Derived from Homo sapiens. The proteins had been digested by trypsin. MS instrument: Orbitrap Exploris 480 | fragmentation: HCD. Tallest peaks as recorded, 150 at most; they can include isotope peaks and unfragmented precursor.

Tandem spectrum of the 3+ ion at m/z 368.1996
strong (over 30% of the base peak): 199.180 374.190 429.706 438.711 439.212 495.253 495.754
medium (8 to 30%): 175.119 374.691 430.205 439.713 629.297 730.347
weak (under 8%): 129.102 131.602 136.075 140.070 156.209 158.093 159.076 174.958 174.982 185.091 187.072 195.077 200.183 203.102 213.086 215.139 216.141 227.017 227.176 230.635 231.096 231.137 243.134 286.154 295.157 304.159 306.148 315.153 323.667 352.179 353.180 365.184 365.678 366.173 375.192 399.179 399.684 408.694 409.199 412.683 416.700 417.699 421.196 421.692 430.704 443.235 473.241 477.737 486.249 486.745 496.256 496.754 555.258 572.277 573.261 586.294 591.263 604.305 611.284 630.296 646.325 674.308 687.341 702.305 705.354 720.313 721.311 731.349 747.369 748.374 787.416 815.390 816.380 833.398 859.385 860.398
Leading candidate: LIETGERER, very high, 99%
Mods: none | Molecular formula: C45H79N15O17 | Theoretical neutral mass: 1101.5778 Da | Intensity explained: 86% | Backbone bonds with an ion: 8 of 8 | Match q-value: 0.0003 | Organism: Homo sapiens | Measured neutral mass: 1101.577 Da | Residues whose order the peaks leave open: none
Assigned peaks:
438.711 y7 2+
495.253 y8 2+
199.180 a2
439.212 y7 2+ iso1
374.190 y6 2+
495.754 y8 2+ iso1
429.706 y7-H2O 2+
175.119 y1
629.297 y5-NH3
430.205 y7-H2O 2+ iso1
374.691 y6 2+ iso1
439.713 y7 2+ iso2
730.347 y6-NH3
230.635 y3 2+
496.256 y8 2+ iso2
215.139 int(IE-CO)
200.183 a2 iso1
243.134 int(IE)
443.235 y3-NH3
365.678 y6-NH3 2+
486.249 y8-H2O 2+
213.086 int(ET-H2O)
304.159 y2
859.385 y7-NH3
323.667 y5 2+
430.704 y7-H2O 2+ iso2
203.102 int(ET-CO)
747.369 y6
630.296 y5-NH3 iso1
227.176 b2
375.192 y6 2+ iso2
731.349 y6-NH3 iso1
187.072 int(GE)
572.277 y4-NH3
365.184 y6-H2O 2+
315.153 y5-NH3 2+
646.325 y5
159.076 int(TG)
216.141 int(IE-CO) iso1
748.374 y6 iso1
496.754 y8 2+ iso3
158.093 y1-NH3
286.154 y2-H2O
231.096 int(ET)
295.157 y4 2+
231.137 y3 2+ iso1